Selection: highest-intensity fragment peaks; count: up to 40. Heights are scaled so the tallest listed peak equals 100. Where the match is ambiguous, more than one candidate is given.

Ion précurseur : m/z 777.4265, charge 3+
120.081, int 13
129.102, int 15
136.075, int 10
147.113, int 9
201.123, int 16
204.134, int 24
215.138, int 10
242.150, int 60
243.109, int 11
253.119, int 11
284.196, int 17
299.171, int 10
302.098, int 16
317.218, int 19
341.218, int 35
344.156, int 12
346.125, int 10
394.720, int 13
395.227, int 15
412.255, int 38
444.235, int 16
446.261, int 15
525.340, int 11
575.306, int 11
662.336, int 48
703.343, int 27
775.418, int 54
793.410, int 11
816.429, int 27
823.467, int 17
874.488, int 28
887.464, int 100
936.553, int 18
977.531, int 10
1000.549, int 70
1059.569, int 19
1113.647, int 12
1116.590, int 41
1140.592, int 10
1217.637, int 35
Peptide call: KAM[Oxidation]LQDIAILTGGQVISEELGK [0.99]
PTMs: oxidation on M3 | Precursor error: +0.6 ppm | Bonds covered: 15 of 21 | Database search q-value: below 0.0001 | Organism: Helicobacter cinaedi
Interpreted peaks: 147.113 (y1); 204.134 (y2); 317.218 (y3); 446.261 (y4); 575.306 (y5); 662.336 (y6); 775.418 (y7); 874.488 (y8); 1059.569 (y10); 1116.590 (y11); 1217.637 (y12); 703.343 (b6); 816.429 (b7); 887.464 (b8); 444.235 (b8²⁺); 1000.549 (b9); 129.102 (y1-H2O); 823.467 (b8-CH4SO); 936.553 (b9-CH4SO); 201.123 (IS internal); 215.138 (LT internal); 242.150 (LQ internal); 243.109 (GGQ internal); 341.218 (QVI internal); 344.156 (TGGQ internal); 346.125 (SEE internal)

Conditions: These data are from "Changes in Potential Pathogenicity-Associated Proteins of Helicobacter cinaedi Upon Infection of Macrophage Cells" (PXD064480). Species sampled: Helicobacter cinaedi CCUG 18818 = ATCC BAA-847. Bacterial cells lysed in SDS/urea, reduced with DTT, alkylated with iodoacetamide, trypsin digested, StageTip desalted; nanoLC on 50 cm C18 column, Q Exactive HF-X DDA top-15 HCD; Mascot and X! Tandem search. Recorded for this sample: strain: ATCC BAA-847. Protease used: trypsin.